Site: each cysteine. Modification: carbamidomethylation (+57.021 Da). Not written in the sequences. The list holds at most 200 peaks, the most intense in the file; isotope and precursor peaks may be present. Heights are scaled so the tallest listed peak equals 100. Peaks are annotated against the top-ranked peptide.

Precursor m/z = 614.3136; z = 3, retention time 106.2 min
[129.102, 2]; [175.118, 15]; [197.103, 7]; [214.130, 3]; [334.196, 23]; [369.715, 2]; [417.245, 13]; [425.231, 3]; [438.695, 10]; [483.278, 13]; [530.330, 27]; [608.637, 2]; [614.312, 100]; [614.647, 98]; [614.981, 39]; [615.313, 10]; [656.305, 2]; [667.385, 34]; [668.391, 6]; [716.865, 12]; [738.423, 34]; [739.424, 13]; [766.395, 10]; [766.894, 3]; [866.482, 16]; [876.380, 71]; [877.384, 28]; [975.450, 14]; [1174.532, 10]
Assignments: 175.12 (y1 +R), 417.25 (y3 +LE), 530.33 (y4 +L), 667.39 (y5 +H), 334.20 (y5++), 738.42 (y6 +A), 369.72 (y6++), 866.48 (y7 +Q), 483.28 (y8++ +V), 214.13 (b2 +GR), 876.38 (b8), 438.70 (b8++), 975.45 (b9 +V), 656.31 (b12++ +QAH), 425.23 (y7-NH3++), 197.10 (b2-NH3), 608.64 (prec-NH3+++), 614.31 (prec+++), 614.65 (prec+++ iso1), 614.98 (prec+++ iso2), 615.31 (prec+++ iso3), 668.39 (y5 iso1), 739.42 (y6 iso1), 877.38 (b8 iso1)
Plausible peptides:
* GRPEYSADVQAHLLER (99%)
Mass error: -2.1 ppm
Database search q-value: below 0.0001
Protein match: 2-oxoglutarate dehydrogenase E1 component (sucA, Q88FA9)
Measured neutral mass: 1839.919 Da

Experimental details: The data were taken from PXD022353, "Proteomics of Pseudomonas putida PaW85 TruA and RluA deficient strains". The origin of the sample is Pseudomonas putida KT2440. The study asks how loss of the tRNA pseudouridine synthases TruA or RluA changes the proteome of Pseudomonas putida, in relation to an elevated mutation frequency. Wild-type, truA deletion and rluA deletion strains were grown in three independent cultures each to mid-log phase and compared by label-free whole-cell proteomics. The sample: strain: PaW85 (KT2440 isogenic); material: whole cells; genotype: truA deletion; medium: M9 glucose + casamino acids; time: mid-log phase. The proteins had been digested by trypsin. Data were collected on LTQ Orbitrap XL.